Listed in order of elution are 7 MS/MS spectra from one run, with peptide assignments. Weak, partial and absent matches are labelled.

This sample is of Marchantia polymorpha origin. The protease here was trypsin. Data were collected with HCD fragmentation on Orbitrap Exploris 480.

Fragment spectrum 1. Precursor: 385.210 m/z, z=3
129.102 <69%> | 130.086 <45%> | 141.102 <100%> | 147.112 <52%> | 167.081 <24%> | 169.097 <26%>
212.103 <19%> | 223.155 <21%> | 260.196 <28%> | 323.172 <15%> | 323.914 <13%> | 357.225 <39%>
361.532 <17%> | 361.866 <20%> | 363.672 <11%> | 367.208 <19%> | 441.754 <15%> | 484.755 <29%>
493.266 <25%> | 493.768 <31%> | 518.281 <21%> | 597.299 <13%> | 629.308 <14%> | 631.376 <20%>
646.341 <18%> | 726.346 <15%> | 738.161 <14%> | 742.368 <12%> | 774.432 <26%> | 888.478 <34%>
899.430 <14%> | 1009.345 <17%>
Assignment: APPNKQEELK (0.98)
Formula: C50H84N14O17
Theoretical neutral mass: 1152.6139 Da
Matched intensity: 70%
Peak annotations:
129.102: y1-H2O
130.086: y1-NH3
141.102: a2
147.112: y1
169.097: b2
212.103: int PN
260.196: y2
361.532: y9+++
361.866: y9+++ 13C
484.755: y8-NH3++
493.266: y8++
493.768: y8++ 13C
518.281: y4
597.299: int PNKQE
629.308: y5-NH3
646.341: y5
774.432: y6
888.478: y7

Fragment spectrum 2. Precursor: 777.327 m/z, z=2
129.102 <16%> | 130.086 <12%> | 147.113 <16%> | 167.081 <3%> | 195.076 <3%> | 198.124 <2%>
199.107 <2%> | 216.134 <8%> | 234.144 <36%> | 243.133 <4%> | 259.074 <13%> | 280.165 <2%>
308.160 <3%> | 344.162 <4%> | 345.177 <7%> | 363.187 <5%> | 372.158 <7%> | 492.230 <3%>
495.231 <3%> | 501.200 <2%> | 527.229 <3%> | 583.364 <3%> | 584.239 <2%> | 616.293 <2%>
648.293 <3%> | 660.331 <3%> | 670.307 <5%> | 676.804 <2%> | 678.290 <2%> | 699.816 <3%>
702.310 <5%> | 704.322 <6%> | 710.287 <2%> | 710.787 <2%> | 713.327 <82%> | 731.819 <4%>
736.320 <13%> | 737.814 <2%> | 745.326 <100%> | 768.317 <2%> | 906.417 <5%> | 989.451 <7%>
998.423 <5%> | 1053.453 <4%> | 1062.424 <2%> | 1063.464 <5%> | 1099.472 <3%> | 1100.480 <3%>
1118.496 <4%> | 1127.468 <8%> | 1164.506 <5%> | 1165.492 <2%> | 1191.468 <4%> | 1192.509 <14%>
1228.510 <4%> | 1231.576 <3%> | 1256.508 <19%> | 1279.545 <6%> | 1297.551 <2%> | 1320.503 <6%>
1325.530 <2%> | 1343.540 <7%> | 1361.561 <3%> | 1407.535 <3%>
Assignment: [Gln->pyro-Glu]-QM[Oxidation]LEM[Oxidation]EREEESK (0.99)
Formula: C61H100N16O27S2
Theoretical neutral mass: 1552.6385 Da
Matched intensity: 62%
Peak annotations:
129.102: y1-H2O
130.086: y1-NH3
147.113: y1
195.076: b2-CH4SO
216.134: y2-H2O
234.144: y2
259.074: b2
308.160: b3-CH4SO
344.162: a3
345.177: y3-H2O
363.187: y3
372.158: b3
492.230: y4
495.231: y8-CH4SO++
501.200: b4
527.229: y8++
584.239: b5-CH4SO
616.293: y10-CH4SO++
648.293: y10++
745.326: prec-CH4SO++
768.317: prec-H2O++
906.417: y7
989.451: y8-CH4SO
998.423: b8-CH4SO
1053.453: y8
1062.424: b8
1118.496: y9-CH4SO
1127.468: b9-CH4SO
1191.468: b9
1231.576: y10-CH4SO
1256.508: b10-CH4SO
1320.503: b10
1343.540: b11-CH4SO
1407.535: b11

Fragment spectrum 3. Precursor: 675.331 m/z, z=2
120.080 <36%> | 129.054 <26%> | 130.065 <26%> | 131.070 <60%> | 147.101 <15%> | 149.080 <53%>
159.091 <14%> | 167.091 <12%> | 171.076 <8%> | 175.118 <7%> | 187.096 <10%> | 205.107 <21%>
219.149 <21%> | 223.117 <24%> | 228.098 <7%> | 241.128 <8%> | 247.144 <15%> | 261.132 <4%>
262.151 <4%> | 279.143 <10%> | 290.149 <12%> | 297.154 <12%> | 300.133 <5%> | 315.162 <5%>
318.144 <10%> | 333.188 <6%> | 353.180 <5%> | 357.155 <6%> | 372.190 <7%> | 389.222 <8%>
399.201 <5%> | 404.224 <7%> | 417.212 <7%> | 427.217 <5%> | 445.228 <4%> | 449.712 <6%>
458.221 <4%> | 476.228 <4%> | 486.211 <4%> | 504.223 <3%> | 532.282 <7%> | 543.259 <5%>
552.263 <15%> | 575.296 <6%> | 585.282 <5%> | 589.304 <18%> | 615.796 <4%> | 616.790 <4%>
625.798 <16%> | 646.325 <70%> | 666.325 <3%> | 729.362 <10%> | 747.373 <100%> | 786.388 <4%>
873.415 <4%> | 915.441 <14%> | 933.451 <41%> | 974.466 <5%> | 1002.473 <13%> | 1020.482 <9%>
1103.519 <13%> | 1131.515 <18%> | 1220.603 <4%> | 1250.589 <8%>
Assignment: LFDRNTNAQDR (0.25)
Peak annotations:
120.080: imm F
175.118: y1
458.221: b8-NH3++
532.282: b4
646.325: b5
666.325: prec-H2O++
729.362: b6-H2O
747.373: b6
974.466: y8

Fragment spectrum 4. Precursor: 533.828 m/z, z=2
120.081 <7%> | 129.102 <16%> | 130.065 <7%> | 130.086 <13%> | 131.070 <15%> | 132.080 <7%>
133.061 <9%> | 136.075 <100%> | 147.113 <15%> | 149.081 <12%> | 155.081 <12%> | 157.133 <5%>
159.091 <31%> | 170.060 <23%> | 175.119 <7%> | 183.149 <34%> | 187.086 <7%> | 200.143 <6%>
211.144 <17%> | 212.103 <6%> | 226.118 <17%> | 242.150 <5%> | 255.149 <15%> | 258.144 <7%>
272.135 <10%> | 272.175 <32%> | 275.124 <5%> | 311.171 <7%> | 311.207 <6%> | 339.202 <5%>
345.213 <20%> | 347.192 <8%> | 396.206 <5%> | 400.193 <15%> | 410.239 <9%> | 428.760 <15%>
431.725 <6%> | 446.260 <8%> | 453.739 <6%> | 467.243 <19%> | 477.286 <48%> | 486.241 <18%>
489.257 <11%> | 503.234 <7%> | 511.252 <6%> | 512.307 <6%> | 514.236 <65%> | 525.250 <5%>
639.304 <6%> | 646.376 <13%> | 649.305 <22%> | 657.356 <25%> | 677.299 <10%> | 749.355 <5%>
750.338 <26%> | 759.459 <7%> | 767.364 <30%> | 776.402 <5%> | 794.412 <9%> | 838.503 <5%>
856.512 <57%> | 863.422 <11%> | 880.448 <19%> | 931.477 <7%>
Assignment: LPPLSLTPTK (0.99)
Formula: C50H87N11O14
Theoretical neutral mass: 1065.6434 Da
Matched intensity: 28%
Peak annotations:
129.102: y1-H2O
130.086: y1-NH3
147.113: y1
183.149: a2
211.144: b2
345.213: y3
428.760: y8++
446.260: y4
477.286: y9++
512.307: int PLSLT
646.376: y6
759.459: y7
838.503: y8-H2O
856.512: y8
Likely also present: RDQNYPGAIAIHHPNVAEK, 4+, precursor 533.27. Ions: b2 272.135, y3 347.192, b3 400.193, b4 514.236, y6 657.356, b5 677.299, y7 794.412, y8 931.477

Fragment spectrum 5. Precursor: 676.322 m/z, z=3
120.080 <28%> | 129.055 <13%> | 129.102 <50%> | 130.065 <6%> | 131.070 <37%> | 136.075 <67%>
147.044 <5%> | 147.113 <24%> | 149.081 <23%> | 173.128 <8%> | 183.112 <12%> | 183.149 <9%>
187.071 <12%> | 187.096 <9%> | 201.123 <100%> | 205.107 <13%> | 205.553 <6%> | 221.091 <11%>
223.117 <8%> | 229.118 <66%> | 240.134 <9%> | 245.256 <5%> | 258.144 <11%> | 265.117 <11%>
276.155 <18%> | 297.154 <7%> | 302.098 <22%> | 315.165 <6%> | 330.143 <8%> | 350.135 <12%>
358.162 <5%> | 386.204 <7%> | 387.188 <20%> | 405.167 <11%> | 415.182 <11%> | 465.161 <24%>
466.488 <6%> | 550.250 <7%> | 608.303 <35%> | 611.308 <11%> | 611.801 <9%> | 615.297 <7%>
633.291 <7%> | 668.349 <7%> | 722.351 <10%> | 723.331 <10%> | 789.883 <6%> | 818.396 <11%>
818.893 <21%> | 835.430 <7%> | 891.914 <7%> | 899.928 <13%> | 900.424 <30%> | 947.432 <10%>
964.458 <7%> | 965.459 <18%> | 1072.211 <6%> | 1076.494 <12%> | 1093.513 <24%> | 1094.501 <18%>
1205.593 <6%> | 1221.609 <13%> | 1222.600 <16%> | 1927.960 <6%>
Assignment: VEYGEDIKEELNGFQEK (0.99)
Formula: C89H135N21O33
Theoretical neutral mass: 2025.9531 Da
Matched intensity: 63%
Peak annotations:
120.080: imm F
129.102: y1-H2O
136.075: imm Y
147.113: y1
187.071: int GE
201.123: a2
221.091: int YG
229.118: b2
258.144: y2-H2O
276.155: y2
302.098: int GED
350.135: int EYG
358.162: int EDI
386.204: y3-H2O
387.188: y3-NH3
415.182: int GEDI
465.161: int YGED
608.303: y5
611.308: y10++
722.351: y6
789.883: y13++
818.396: y14++
818.893: y14++ 13C
835.430: y7
899.928: y15++
1076.494: y9-NH3
1093.513: y9
1221.609: y10

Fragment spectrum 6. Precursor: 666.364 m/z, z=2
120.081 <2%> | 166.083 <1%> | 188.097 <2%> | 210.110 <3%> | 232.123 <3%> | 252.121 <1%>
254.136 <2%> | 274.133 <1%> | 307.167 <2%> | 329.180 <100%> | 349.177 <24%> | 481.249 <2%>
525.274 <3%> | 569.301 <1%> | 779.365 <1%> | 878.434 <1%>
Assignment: no peptide assigned

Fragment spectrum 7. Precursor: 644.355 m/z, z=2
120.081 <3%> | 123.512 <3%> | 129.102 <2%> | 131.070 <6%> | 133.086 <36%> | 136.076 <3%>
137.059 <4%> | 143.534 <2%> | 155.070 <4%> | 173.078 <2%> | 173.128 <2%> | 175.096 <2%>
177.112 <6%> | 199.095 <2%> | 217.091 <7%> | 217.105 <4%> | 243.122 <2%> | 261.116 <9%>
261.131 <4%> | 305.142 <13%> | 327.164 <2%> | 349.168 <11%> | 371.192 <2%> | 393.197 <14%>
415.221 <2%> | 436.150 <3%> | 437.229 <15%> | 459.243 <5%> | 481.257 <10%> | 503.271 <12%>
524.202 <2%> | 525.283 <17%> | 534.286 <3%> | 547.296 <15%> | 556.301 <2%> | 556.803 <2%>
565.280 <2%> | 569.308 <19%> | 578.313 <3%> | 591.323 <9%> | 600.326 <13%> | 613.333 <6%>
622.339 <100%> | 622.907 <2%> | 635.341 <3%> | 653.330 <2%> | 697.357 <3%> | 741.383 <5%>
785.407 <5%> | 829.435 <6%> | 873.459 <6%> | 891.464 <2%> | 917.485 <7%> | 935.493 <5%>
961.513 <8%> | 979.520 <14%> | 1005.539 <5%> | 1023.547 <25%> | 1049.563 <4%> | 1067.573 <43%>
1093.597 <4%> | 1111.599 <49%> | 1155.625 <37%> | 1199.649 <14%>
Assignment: no reliable match